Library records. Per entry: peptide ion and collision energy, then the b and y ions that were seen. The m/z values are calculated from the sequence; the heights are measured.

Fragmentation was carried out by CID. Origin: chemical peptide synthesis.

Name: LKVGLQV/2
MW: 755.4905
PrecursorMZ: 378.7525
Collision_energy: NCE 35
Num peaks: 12
242.186 64 b2
246.145 9 y2
256.184 1 b5++
320.213 35 b6++
341.255 7 b3
359.229 4 y3
398.276 18 b4
416.250 5 y4
511.360 14 b5
515.319 100 y5
639.419 52 b6
643.414 16 y6

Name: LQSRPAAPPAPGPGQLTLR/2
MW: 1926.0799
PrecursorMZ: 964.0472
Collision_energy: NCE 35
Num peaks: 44
329.182 1 b3
389.251 2 y3
469.775 3 y9++
485.283 27 b4
495.280 1 b10++
502.335 3 y4
505.293 3 y10++
582.336 1 b5
602.346 22 y12++
630.393 2 y5
637.864 2 y13++
649.354 1 b14++
653.373 8 b6
673.383 1 y14++
687.415 2 y6
713.383 1 b15++
721.909 1 y15++
724.410 45 b7
769.926 2 b16++
784.468 7 y7
799.960 4 y16++
820.449 2 b17++
821.463 4 b8
841.489 4 y8
843.476 15 y17++
876.991 3 b18++
907.505 3 y18++
918.516 4 b9
938.542 41 y9
989.553 38 b10
1009.579 7 y10
1086.605 2 b11
1106.632 12 y11
1143.627 16 b12
1203.684 100 y12
1240.680 1 b13
1274.722 12 y13
1297.701 3 b14
1345.759 2 y14
1425.760 8 b15
1442.811 65 y15
1538.844 4 b16
1639.891 2 b17
1752.976 10 b18

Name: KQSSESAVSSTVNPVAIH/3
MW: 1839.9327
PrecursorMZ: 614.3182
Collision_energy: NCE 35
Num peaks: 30
257.161 3 b2
269.161 7 y2
325.685 7 y6++
340.198 10 y3
375.219 7 y7++
409.206 10 b8++
452.722 17 b9++
469.259 7 y9++
496.238 7 b10++
512.775 10 y10++
536.319 38 y5
546.762 21 b11++
562.309 7 y11++
596.296 100 b12++
597.828 10 y12++
650.362 76 y6
653.318 24 b13++
718.337 10 b7
749.430 41 y7
751.378 21 b15++
786.897 10 b16++
792.897 3 y16++
817.405 14 b8
843.439 24 b17++
850.478 14 y8
856.926 14 y17++
904.437 3 b9
937.510 7 y9
1024.542 10 y10
1092.517 3 b11

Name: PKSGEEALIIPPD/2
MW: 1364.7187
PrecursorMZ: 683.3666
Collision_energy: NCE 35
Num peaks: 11
231.098 10 y2
328.150 57 y3
441.234 5 y4
568.322 2 b11++
616.848 5 b12++
628.294 2 b6
699.331 2 b7
812.415 3 b8
925.499 11 b9
1038.583 100 b10
1135.636 3 b11